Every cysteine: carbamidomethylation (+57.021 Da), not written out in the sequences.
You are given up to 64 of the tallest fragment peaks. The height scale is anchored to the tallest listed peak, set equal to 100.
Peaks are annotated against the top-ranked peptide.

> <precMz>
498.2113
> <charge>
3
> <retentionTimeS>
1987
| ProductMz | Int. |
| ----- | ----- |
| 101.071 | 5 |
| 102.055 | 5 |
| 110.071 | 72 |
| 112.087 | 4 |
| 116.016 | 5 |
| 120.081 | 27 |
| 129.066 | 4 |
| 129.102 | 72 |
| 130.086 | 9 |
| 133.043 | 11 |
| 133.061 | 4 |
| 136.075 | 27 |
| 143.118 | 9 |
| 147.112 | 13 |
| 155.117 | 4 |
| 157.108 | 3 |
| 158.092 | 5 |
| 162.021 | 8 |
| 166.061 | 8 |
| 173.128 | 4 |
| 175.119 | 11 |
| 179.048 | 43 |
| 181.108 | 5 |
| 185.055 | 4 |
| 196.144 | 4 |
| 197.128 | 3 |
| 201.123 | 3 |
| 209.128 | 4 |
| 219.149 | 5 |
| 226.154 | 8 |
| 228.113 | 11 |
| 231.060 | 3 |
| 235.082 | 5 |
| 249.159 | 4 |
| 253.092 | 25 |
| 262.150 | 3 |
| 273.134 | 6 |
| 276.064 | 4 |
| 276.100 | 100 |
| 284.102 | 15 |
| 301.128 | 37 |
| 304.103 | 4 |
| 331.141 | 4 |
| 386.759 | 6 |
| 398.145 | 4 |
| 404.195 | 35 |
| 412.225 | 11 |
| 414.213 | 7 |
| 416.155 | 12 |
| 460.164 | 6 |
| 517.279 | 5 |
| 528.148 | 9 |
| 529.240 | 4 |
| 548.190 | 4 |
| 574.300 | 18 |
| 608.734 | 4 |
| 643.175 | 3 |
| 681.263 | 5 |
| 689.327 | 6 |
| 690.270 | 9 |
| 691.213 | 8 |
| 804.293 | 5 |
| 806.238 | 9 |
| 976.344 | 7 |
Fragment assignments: 179.05 y1 | 276.10 y2 | 404.20 y3 | 517.28 y4 | 574.30 y5 | 689.33 y6 | 608.73 y10++ | 690.27 y11++ | 414.21 b3 | 529.24 b4 | 804.29 b6 | 460.16 b7++ | 976.34 b8 | 681.26 y11-H2O++ | 249.16 a2 | 226.15 int. KP | 231.06 int. DD | 253.09 int. HD | 273.13 int. YH-CO | 276.06 int. DC | 301.13 int. YH | 416.16 int. YHD | 528.15 int. HDCD | 110.07 immonium H | 133.04 immonium C(cam) | 136.08 immonium Y
First choice: IYHDCDDGIKPC
Reliability: very strong
Other candidates: none
PTMs: only the fixed ones
Error: -0.1 ppm
Observed mass: 1491.612 Da
Termini: one end was not made by the enzyme

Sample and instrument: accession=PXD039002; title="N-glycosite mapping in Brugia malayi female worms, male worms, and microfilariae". The sample was prepared from Brugia malayi. Worm lysis in SDS/DTT, FASP trypsin digestion, optional Fbs1-GYR N-glycopeptide enrichment, PNGase F deglycosylation in 18O water; nanoLC C18 (Aurora 25 cm) 180 min gradient, Q Exactive, top-10 stepped-energy HCD, technical triplicates. Conditions of this sample: material: microfilariae; time: microfilariae; treatment: PNGase F deglycosylation in 18O water; extract: total tryptic peptides (no enrichment). Proteolysis: trypsin. MS2 spectra: HCD, acquired on Q Exactive.